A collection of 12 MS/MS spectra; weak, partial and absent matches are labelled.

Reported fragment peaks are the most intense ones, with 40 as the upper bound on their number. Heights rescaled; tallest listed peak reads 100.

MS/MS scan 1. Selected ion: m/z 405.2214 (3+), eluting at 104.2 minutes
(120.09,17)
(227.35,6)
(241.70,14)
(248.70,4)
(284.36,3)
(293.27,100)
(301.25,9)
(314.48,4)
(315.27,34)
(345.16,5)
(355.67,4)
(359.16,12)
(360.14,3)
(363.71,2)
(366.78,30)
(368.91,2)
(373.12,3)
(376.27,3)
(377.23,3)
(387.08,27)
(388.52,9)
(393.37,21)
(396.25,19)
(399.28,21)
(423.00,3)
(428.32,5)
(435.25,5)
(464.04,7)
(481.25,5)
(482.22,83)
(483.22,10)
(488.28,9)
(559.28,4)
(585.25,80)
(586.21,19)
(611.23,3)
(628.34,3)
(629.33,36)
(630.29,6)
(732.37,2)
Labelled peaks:
359.16	y3 +ALR
488.28	y4 +E
585.25	y5 +P
293.27	y5(2+)
732.37	y6 +F
366.78	y6(2+)
435.25	y7(2+) +H
345.16	b1 +[TMT6plex]-N[Deamidated]
482.22	b2 +H
241.70	b2(2+)
629.33	b3 +F
315.27	b3(2+)
363.71	b4(2+) +P
428.32	b5(2+) +E
611.23	b3-H2O
399.28	p-H2O(3+)
120.09	imm. F
360.14	y3 M+1
483.22	b2 M+1
586.21	y5 M+1
630.29	b3 M+1
Peptide: [TMT6plex]-N[Deamidated]HFPEALR, 99%
Modified residues: a TMT 6/10/11-plex tag on the N-terminus and deamidation on N1; Monoisotopic mass: 1212.6454 Da; Order not fixed by the main ion series: A6-R8

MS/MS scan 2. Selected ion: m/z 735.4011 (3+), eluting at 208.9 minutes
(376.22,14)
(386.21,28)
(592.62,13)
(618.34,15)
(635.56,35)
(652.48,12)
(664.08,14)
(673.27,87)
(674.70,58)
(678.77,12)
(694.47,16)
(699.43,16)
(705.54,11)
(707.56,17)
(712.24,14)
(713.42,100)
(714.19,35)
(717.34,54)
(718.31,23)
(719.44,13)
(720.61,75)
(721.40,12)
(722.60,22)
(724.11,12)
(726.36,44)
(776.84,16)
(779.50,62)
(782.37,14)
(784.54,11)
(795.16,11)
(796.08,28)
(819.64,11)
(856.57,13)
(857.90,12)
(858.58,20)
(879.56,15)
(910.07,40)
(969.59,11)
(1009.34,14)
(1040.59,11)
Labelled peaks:
386.21	y3 +PNR
856.57	y7
969.59	y8 +L
713.42	y12(2+)
779.50	b5
618.34	b9(2+)
674.70	b10(2+) +L
796.08	b12(2+) +IE
910.07	b14(2+) +LD
858.58	b6-H2O
722.60	b11-H2O(2+)
Peptide: [TMT6plex]-ILHGEPPFDLIELDPNR, 70%

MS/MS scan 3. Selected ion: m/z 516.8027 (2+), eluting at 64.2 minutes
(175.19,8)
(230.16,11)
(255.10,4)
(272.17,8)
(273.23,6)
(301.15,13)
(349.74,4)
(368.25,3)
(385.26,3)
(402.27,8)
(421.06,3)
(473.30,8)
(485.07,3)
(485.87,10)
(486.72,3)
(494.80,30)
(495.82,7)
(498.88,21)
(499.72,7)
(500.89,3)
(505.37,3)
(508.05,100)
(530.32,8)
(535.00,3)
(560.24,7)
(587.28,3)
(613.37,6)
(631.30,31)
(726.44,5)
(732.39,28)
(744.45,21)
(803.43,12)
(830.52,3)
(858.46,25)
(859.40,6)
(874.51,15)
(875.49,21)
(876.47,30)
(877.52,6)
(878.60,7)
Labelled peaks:
175.19	y1 +R
560.24	y5
631.30	y6 +A
732.39	y7 +T
301.15	b1 +[TMT6plex]-A
473.30	b3 +TA
530.32	b4 +G
744.45	b6 +TL
858.46	b7 +N
272.17	y2-NH3
726.44	b6-H2O
830.52	a7
402.27	y3 or b2
508.05	p-H2O(2+)
859.40	b7 M+1
Peptide: [TMT6plex]-ATAGTLNR, 99%
Modified residues: a TMT 6/10/11-plex tag on the N-terminus; Monoisotopic mass: 1031.5926 Da; Termini: one end was not made by the enzyme; Order not fixed by the main ion series: T5-L6

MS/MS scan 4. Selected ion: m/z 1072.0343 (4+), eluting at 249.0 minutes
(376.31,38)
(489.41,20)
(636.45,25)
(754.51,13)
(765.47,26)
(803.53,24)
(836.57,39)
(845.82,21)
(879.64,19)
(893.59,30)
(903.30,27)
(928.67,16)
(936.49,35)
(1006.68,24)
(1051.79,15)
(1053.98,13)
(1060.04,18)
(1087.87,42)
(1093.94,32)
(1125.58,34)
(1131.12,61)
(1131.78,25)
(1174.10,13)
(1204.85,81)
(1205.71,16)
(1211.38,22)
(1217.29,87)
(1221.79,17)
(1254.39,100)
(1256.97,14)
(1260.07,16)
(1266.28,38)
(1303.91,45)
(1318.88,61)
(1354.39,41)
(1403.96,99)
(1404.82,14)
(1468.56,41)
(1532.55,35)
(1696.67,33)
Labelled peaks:
376.31	y1 +K[TMT6plex]
489.41	y2 +L
636.45	y3 +F
765.47	y4 +E
893.59	y5 +Q
1006.68	y6 +L
1221.79	y8 +NT
936.49	b7
1051.79	b8 +N[Deamidated]
928.67	b15(2+)
1131.12	b18(2+) +YEL
1204.85	b19(2+) +F
1254.39	b20(2+) +V
1318.88	b21(2+) +E
1354.39	b22(2+) +A
1403.96	b23(2+) +V
1468.56	b24(2+) +E
1532.55	b25(2+) +Q
1696.67	b28(2+) +NTL
1256.97	y30-H2O(3+) or y30-NH3(3+)
Peptide: [TMT6plex]-ATPPQIVN[Deamidated]GDHYC[Carbamidomethyl]GDYELFVEAVEQNTLQEFLK[TMT6plex] isolated at M+1, 90%
Modified residues: a TMT 6/10/11-plex tag on the N-terminus, deamidation on N8, carbamidomethylation on C13 and a TMT 6/10/11-plex tag on K33; Monoisotopic mass: 4283.1138 Da; Protein match: SH3 domain-binding glutamic acid-rich-like protein 3 (Sh3bgrl3, B2RZ27); Residues: 59-91; Order not fixed by the main ion series: A1-V7, G9-D15, Y16-L18, N26-T27

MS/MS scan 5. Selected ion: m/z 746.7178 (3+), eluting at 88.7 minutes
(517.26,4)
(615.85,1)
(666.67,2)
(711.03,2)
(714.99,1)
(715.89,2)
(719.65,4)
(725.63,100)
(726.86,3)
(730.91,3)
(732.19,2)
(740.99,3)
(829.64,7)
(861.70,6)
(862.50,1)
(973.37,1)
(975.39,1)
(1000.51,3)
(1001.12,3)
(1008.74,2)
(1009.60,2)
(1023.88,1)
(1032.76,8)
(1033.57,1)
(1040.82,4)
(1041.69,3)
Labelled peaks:
1008.74	y8
861.70	b11(2+)
1032.76	b14(2+) +LND
740.99	p-H2O(3+)
Peptide: [TMT6plex]-GVQTEK[TMT6plex]ETM[Oxidation]QDLNDR, 99%
Modified residues: a TMT 6/10/11-plex tag on the N-terminus, a TMT 6/10/11-plex tag on K6 and oxidation on M9; Monoisotopic mass: 2237.1364 Da; Protein match: Keratin, type I cytoskeletal 18 (Krt18, Q5BJY9); Residues: 68-82; Termini: one end was not made by the enzyme; Order not fixed by the main ion series: G1-E7, T8-D11, L12-D14

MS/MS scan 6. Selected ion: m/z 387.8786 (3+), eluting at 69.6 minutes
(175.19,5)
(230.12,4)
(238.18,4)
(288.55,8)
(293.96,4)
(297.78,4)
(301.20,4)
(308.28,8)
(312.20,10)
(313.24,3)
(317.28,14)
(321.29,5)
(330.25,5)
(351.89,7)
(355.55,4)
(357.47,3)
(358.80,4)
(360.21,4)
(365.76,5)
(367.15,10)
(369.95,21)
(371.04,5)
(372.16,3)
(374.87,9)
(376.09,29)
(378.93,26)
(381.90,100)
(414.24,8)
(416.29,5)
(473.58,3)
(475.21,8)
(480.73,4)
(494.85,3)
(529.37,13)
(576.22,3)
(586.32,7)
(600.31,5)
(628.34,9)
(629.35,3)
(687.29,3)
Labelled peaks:
175.19	y1 +R
312.20	y2 +H
475.21	y3 +Y
576.22	y4 +T
317.28	y5(2+) +G
374.87	y6(2+) +N[Deamidated]
301.20	b1 +[TMT6plex]-A
414.24	b2 +I
529.37	b3 +N[Deamidated]
586.32	b4 +G
687.29	b5 +T
308.28	y5-H2O(2+)
381.90	p-H2O(3+)
Peptide: [TMT6plex]-AIN[Deamidated]GTYHR, 99%
Modified residues: a TMT 6/10/11-plex tag on the N-terminus and deamidation on N3; Monoisotopic mass: 1160.6141 Da; Order not fixed by the main ion series: none

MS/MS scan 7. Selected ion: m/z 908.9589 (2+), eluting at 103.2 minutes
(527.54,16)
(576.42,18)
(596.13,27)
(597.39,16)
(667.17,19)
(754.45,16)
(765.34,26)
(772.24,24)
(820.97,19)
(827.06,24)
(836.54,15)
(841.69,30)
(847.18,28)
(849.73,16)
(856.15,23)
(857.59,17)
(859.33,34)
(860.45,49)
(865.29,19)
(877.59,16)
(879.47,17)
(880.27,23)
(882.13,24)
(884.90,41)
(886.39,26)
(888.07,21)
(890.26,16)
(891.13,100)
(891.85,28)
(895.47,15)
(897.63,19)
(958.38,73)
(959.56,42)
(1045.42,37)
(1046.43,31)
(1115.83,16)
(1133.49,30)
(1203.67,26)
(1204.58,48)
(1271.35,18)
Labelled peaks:
576.42	y3 +AEK[TMT6plex]
958.38	y7
1045.42	y8 +S
1203.67	y10 +AS
772.24	b8
859.33	b9 +S
596.13	b6-H2O
667.17	b7-H2O
959.56	y7 M+1
1046.43	y8 M+1
Peptide: EAGEQVASSPADVAEK[TMT6plex], 60%

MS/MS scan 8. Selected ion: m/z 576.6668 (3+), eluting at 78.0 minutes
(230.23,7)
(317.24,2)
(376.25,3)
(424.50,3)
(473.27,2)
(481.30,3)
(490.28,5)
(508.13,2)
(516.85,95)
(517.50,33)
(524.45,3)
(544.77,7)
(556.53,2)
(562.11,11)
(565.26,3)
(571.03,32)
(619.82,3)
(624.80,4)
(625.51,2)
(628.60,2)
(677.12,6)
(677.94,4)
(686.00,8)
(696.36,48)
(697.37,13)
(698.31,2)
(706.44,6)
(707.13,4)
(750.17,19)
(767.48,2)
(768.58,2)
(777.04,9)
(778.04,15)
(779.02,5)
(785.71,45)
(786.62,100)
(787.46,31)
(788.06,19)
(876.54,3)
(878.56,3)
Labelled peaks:
376.25	y1 +K[TMT6plex]
490.28	y2 +N
424.50	y3(2+) +K[TMT6plex]
481.30	y4(2+) +N
516.85	y5(2+) +A
624.80	y7(2+) +TD
706.44	y8(2+) +Y
317.24	b1 +[TMT6plex]-S
696.36	b4 +YTD
767.48	b5 +A
619.82	b7(2+) +NK[TMT6plex]
677.12	b8(2+) +N
571.03	p-H2O(3+)
697.37	b4 M+1
Peptide: [TMT6plex]-SYTDANK[TMT6plex]NK[TMT6plex], 99%
Modified residues: a TMT 6/10/11-plex tag on the N-terminus, a TMT 6/10/11-plex tag on K7 and a TMT 6/10/11-plex tag on K9; Monoisotopic mass: 1726.9822 Da; Termini: one end was not made by the enzyme; Order not fixed by the main ion series: T3-D4

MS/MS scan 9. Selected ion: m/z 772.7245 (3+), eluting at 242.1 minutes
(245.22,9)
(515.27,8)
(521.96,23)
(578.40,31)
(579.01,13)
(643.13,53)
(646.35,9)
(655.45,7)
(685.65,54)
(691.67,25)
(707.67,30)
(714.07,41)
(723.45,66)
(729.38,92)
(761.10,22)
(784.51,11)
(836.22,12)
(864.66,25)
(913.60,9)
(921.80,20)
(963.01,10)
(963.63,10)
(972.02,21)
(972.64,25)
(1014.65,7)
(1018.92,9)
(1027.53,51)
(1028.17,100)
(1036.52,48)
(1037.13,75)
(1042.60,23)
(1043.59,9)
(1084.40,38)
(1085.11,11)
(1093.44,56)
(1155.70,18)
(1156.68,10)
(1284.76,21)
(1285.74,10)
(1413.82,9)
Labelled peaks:
245.22	y2 +LI
646.35	y6
655.45	b4
784.51	b5 +E
913.60	b6 +E
1042.60	b7 +E
521.96	b7(2+)
1155.70	b8 +L
578.40	b8(2+)
1284.76	b9 +E
643.13	b9(2+)
1413.82	b10 +E
707.67	b10(2+)
836.22	b12(2+) +EQ
864.66	b13(2+) +G
921.80	b14(2+) +N
972.02	b15(2+) +T
1036.52	b16(2+) +E
1093.44	b17(2+) +L
963.01	b15-H2O(2+)
1027.53	b16-H2O(2+)
1084.40	b17-H2O(2+)
1043.59	b7 M+1
1156.68	b8 M+1
1285.74	b9 M+1
Peptide: [TMT6plex]-IAQLEEELEEEQGNTELI, 90%
Modified residues: a TMT 6/10/11-plex tag on the N-terminus; Monoisotopic mass: 2315.1583 Da; Protein match: Myosin-9 (Myh9, A0A8J8XU90); Residues: 1752-1769; Termini: one end was not made by the enzyme; Order not fixed by the main ion series: I1-L4, E11-Q12

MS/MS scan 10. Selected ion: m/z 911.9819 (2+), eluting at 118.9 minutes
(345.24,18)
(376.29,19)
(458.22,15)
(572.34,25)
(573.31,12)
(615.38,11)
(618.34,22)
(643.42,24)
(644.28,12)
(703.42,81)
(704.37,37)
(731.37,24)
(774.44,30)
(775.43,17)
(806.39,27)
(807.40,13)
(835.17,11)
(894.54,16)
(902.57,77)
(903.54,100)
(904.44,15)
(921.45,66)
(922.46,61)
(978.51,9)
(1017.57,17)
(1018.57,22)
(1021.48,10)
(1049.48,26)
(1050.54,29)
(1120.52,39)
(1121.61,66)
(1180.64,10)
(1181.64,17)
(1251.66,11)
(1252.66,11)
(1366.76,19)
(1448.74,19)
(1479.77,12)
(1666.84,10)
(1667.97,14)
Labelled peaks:
376.29	y1 +K[TMT6plex]
703.42	y4 +PTE
774.44	y5 +A
902.57	y7 +GA
1017.57	y8 +N[Deamidated]
1180.64	y9 +Y
1251.66	y10 +A
345.24	b1 +[TMT6plex]-D
458.22	b2 +I
572.34	b3 +N
643.42	b4 +A
806.39	b5 +Y
921.45	b6 +N[Deamidated]
978.51	b7 +G
1049.48	b8 +A
1120.52	b9 +A
615.38	a4
1021.48	a8
573.31	b3 M+1
644.28	b4 M+1
704.37	y4 M+1
775.43	y5 M+1
807.40	b5 M+1
Peptide: [TMT6plex]-DINAYN[Deamidated]GAAPTEK[TMT6plex], 99%
Modified residues: a TMT 6/10/11-plex tag on the N-terminus, deamidation on N6 and a TMT 6/10/11-plex tag on K13; Monoisotopic mass: 1821.9514 Da; Protein match: Peroxiredoxin-6 (Prdx6, O35244); Residues: 85-97; Order not fixed by the main ion series: P10-E12

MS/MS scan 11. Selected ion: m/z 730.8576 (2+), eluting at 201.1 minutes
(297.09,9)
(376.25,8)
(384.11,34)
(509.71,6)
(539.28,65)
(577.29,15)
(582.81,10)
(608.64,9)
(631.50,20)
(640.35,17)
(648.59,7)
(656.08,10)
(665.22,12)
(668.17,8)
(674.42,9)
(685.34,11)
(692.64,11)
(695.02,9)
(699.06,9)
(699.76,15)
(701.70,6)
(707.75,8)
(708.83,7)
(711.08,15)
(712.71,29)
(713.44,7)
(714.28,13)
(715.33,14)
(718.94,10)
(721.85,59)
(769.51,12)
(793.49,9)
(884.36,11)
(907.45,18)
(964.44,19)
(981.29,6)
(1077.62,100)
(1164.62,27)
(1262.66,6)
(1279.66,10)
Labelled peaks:
297.09	y2 +DY
384.11	y3 +S
668.17	y6 +NGI
769.51	y7 +T
884.36	y8 +D
577.29	b3 +[TMT6plex]-FSI
793.49	b5 +DT
907.45	b6 +N
964.44	b7 +G
1077.62	b8 +I
1164.62	b9 +S
1279.66	b10 +D
674.42	b4-H2O
1262.66	b10-NH3
721.85	p-H2O(2+)
Peptide: [TMT6plex]-FSIDTNGISDY, 99%
Modified residues: a TMT 6/10/11-plex tag on the N-terminus; Monoisotopic mass: 1459.7034 Da; Protein match: Alpha-1-inhibitor 3 (A1i3, P14046); Residues: 405-415; Termini: one end was not made by the enzyme; Order not fixed by the main ion series: F1-I3

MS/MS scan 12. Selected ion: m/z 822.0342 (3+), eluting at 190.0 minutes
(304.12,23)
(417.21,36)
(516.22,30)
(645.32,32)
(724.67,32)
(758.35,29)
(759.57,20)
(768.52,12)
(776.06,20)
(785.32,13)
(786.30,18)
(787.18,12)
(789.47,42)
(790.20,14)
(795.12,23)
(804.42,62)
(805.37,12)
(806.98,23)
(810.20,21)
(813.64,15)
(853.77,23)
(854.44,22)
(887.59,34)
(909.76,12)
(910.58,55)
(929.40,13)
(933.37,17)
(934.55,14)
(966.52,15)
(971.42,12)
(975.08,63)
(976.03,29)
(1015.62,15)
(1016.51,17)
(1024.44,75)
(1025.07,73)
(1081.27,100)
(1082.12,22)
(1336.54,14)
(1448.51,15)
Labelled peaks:
304.12	y2 +ER
417.21	y3 +L
516.22	y4 +V
645.32	y5 +E
758.35	y6 +L
887.59	y7 +E
1016.51	y8 +E
1448.51	b10
724.67	b10(2+)
789.47	b11(2+) +E
853.77	b12(2+) +E
910.58	b13(2+) +L
975.08	b14(2+) +E
1024.44	b15(2+) +V
1081.27	b16(2+) +L
1015.62	b15-H2O(2+)
Peptide: [TMT6plex]-EDEEEDDEDLEELEVLER, 90%
Modified residues: a TMT 6/10/11-plex tag on the N-terminus; Monoisotopic mass: 2463.0863 Da; Protein match: Reticulon-4 (Rtn4, Q9JK11); Residues: 42-59; Termini: one end was not made by the enzyme; Order not fixed by the main ion series: E1-L10, E17-R18

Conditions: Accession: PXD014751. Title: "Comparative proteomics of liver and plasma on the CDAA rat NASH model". Derived from Rattus norvegicus. Recorded for this sample: strain: Han Wistar (RjHan:WI); time: 12 weeks on diet; diet: CDAA and CSAA animals mixed in one TMT plex. enzyme=trypsin. How were the spectra acquired? On Orbitrap Fusion Lumos, using CID. MS2 resolution: low (0.5 m/z tolerance).